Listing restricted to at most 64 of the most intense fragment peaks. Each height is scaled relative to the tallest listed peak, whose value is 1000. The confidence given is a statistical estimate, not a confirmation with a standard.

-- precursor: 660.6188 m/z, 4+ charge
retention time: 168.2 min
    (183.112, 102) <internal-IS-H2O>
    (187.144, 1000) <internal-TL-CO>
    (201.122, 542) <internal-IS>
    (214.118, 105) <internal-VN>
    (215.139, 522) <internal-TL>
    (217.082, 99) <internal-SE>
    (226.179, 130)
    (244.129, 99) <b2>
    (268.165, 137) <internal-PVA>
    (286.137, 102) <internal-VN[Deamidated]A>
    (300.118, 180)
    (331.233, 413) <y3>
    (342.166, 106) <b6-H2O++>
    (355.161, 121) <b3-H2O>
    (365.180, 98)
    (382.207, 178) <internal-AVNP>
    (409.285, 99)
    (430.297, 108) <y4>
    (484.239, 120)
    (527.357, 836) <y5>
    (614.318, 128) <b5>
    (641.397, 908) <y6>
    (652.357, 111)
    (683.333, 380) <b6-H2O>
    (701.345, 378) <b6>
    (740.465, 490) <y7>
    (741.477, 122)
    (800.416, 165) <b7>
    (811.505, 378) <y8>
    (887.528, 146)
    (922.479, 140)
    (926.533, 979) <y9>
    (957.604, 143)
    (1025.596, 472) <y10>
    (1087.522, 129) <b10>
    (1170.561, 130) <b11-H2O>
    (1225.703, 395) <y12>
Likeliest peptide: DKEIQSVASETLISIVN[Deamidated]AVNPVAIK (prob. 99%)
PTMs: deamidation on N17; Formula: C116H199N29O40; Error: +1.2 ppm; Intensity explained: 88%; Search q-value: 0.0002; Protein: Elongation factor 3A (YEF3, P16521); Protein's organism: Saccharomyces cerevisiae; Observed mass: 2638.446 Da; Stretches of unproven order: D1-K2, E3-Q5, A8-E10, T11-I13, S14-I15, A23-K25

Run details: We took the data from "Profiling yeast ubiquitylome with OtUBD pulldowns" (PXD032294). Species sampled: Saccharomyces cerevisiae. Conditions of this sample: material: whole cell lysate, affinity pulldown eluate; medium: YPD; time: mid-exponential phase. enzyme=trypsin. Spectra from Q Exactive.